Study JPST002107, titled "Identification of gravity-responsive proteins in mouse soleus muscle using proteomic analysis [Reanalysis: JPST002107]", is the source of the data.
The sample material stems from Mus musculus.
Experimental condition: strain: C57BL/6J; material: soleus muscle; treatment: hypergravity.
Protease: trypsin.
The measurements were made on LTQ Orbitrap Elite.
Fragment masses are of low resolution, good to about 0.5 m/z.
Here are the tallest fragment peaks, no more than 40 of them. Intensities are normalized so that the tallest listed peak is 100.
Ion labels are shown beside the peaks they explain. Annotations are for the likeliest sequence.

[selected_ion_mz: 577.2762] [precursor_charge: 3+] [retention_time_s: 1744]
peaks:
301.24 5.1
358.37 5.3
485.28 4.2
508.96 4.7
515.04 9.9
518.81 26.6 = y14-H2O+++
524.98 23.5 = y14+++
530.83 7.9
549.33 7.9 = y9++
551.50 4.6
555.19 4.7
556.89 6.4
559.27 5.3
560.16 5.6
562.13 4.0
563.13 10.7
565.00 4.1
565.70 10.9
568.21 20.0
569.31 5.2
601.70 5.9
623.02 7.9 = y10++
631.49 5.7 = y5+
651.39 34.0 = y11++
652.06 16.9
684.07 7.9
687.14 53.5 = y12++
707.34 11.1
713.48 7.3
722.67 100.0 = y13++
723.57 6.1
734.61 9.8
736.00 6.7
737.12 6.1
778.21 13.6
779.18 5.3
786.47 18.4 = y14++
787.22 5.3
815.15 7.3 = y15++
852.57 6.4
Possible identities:
* TGQAAGFSYTDANK(cam)NK | 0.55
* TGQAAGFSYTD(cam)ANKNK | 0.05
* TGQAAGFSYTDANKNK(cam) | 0.05